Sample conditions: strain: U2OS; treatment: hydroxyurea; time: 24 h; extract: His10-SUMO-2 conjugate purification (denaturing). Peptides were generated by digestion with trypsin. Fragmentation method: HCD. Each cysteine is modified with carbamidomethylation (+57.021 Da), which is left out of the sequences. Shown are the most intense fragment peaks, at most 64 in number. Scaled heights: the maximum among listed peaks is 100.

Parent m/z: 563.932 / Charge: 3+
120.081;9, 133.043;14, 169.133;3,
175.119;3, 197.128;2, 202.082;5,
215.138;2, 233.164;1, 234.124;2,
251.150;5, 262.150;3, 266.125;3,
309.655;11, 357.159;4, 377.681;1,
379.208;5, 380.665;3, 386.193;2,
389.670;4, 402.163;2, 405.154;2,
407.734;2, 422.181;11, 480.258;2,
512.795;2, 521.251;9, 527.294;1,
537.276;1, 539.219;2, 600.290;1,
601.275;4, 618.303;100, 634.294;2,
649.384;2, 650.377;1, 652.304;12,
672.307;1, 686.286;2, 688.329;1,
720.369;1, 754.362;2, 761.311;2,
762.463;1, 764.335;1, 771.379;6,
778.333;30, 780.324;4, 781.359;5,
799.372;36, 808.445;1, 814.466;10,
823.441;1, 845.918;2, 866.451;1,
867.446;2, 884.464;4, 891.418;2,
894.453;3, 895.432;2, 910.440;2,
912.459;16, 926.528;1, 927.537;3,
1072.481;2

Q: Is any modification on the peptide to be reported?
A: Modifications to report: none.

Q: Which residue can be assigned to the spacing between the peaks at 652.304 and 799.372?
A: The two peaks differ by 147.068; this matches phenylalanine (F), residue mass 147.068.

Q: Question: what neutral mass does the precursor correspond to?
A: 1688.774 Da, where the mass equals 3 times (m/z − 1.00728).

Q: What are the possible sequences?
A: {"IHQTGDFLCPVCSR": "confident"}

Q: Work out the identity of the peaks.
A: 120.081 imm F | 133.043 imm C(cam) | 169.133 internal-PV-CO | 175.119 y1+ | 197.128 internal-PV | 251.150 b2+ | 262.150 y2+ | 266.125 internal-HQ | 309.655 y5++ | 357.159 internal-CPV | 379.208 b3+ | 380.665 y6-H2O++ | 389.670 y6++ | 402.163 internal-QTGD | 405.154 y3-NH3+ | 422.181 y3+ | 480.258 b4+ | 521.251 y4+ | 537.276 b5+ | 600.290 y5-H2O+ | 601.275 y5-NH3+ | 618.303 y5+ | 634.294 b6-H2O+ | 652.304 b6+ | 761.311 y6-NH3+ | 771.379 a7+ | 778.333 y6+ | 781.359 b7-H2O+ | 799.372 b7+ | 884.464 a8+ | 891.418 y7+ | 894.453 b8-H2O+ | 895.432 b8-NH3+ | 912.459 b8+ | 1072.481 b9+

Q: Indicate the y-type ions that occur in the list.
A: y1, y2, y3, y4, y5, y6 and y7.

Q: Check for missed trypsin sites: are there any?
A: Missed cleavages: none.